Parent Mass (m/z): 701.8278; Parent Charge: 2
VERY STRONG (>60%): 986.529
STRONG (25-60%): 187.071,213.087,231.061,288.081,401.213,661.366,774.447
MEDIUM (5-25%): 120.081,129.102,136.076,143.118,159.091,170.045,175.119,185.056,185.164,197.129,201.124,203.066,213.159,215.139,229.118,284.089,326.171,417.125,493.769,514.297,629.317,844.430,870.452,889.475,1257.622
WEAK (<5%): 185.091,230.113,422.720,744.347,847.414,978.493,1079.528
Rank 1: DDGEPDIFLPER [confident, 99%]
PTMs: none | Formula: C61H91N15O23 | Intensity explained: 73% | Residues the ladder does not order: P10-E11
Peaks accounted for: 120.08 [immonium F], 175.12 [y(1)+], 185.09 [int PD-CO], 187.07 [int GE], 201.12 [int DI-CO], 203.07 [a(2)+], 213.09 [int PD], 229.12 [int DI], 231.06 [b(2)+], 288.08 [b(3)+], 326.17 [int PDI], 401.21 [y(3)+], 417.13 [b(4)+], 493.77 [y(8)++], 514.30 [y(4)+], 661.37 [y(5)+], 774.45 [y(6)+], 889.48 [y(7)+], 986.53 [y(8)+]

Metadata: The proteins were cleaved with trypsin. Measured on Q Exactive HF (HCD).